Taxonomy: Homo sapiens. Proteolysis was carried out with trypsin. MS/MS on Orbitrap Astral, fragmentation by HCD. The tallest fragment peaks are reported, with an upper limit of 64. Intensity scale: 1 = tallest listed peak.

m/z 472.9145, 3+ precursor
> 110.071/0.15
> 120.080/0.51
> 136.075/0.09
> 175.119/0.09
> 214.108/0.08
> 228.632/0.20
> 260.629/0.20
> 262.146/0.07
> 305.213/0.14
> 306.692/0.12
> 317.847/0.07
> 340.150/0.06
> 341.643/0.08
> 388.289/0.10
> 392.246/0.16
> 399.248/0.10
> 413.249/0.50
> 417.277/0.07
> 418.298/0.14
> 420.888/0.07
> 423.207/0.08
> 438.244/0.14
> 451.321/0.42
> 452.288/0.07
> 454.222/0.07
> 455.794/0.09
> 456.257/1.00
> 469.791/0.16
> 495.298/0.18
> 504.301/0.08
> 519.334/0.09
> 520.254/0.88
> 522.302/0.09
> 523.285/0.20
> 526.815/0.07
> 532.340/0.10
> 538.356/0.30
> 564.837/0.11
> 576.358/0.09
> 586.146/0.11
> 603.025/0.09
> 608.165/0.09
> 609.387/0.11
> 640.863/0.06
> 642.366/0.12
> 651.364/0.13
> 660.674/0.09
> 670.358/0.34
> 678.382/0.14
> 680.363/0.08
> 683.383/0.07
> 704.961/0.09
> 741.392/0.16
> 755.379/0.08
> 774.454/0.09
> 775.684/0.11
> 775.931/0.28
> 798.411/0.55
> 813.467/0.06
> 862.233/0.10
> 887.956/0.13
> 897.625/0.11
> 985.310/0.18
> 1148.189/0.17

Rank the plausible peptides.
(+304.21)-SMFAGVPTM(+15.99)R
Estimated probability: 99%

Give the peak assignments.
- 120.080: F immonium
- 175.119: y_1
- 228.632: y_4-CH4SO++
- 260.629: y_4++
- 305.213: whole tag
- 392.246: b_1
- 423.207: y_3
- 456.257: y_4-CH4SO
- 495.298: a_2
- 520.254: y_4
- 523.285: b_2
- 642.366: a_3
- 670.358: b_3
- 683.383: y_7-CH4SO
- 741.392: b_4
- 798.411: b_5

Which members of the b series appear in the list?
b1, b2, b3, b4 and b5.

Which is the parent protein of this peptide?
Surfeit locus protein 4 (SURF4, O15260), residues 140 to 149.